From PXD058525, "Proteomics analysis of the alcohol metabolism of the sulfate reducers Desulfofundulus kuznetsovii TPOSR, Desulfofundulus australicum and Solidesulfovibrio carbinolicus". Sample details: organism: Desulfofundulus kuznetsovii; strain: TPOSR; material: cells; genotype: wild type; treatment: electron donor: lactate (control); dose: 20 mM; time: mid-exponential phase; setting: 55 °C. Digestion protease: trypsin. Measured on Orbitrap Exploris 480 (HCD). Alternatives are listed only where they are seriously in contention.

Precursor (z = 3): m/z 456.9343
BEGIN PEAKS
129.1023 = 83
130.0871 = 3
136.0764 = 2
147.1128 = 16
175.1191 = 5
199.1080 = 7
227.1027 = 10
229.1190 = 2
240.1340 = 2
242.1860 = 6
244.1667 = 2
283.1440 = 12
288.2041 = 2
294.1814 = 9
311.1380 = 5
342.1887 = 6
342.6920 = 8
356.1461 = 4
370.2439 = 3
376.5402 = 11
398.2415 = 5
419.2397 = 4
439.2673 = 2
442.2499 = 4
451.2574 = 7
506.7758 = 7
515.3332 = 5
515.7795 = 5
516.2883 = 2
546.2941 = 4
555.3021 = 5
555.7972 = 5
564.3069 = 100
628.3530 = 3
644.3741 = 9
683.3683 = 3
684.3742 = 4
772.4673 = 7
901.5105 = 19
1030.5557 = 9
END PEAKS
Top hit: LKPEEKENLLR, probability 99%
Modified residues: none
Monoisotopic mass: 1367.7773 Da
Explained intensity: 58%
Bond coverage: 9 of 10
Neutral mass: 1367.781 Da
Order not shown by the fragments: N8-L9
Identified fragments: 175.12 = y1; 199.11 = PE-CO internal; 227.10 = PE internal; 242.19 = b2; 288.20 = y2; 356.15 = PEE internal; 376.54 = y9^3; 419.24 = y10^3; 442.25 = y7-H2O^2; 451.26 = y7^2; 506.78 = y8-H2O^2; 515.33 = y4; 515.78 = y8^2; 555.30 = y9-H2O^2; 555.80 = y9-NH3^2; 564.31 = y9^2; 628.35 = y10^2; 644.37 = y5; 772.47 = y6; 901.51 = y7; 1030.56 = y8